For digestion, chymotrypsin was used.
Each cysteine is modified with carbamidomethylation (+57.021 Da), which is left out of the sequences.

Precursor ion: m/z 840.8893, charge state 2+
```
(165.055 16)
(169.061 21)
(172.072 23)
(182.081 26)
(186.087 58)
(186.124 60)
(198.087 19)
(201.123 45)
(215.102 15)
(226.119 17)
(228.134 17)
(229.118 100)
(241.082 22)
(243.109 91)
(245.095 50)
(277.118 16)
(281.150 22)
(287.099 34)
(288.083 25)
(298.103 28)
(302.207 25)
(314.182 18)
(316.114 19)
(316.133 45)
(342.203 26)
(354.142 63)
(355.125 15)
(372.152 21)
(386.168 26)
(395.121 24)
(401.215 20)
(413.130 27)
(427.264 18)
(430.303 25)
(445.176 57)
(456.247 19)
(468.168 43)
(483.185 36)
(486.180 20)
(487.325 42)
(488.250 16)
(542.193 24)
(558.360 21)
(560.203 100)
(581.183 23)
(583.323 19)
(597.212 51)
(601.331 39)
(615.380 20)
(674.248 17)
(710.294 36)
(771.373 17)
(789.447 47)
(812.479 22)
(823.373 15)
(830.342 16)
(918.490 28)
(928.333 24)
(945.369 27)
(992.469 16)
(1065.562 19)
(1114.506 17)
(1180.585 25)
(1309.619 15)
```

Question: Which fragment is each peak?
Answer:
b2-H2O	169.061
int. GAG	186.087
int. GGQ	243.109
y3	302.207
int. GAGK	314.182
b4-H2O	354.142
b4-NH3	355.125
b4	372.152
y4	430.303
b5-H2O	483.185
y5	487.325
y6	558.360
y7	615.380
y9	789.447
y10	918.490
y11	1065.562
y12	1180.585
y13	1309.619

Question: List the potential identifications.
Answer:
  EGGQEDFESSGAGKIGL (near certain, 99%)

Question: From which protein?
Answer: Keratin, type I cytoskeletal 9 (KRT9, P35527, Homo sapiens), residues 459 to 475.

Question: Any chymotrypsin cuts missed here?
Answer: 1 in total, after F7.

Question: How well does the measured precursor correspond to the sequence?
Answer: The error is +0.1 ppm relative to the theoretical m/z of 840.8892.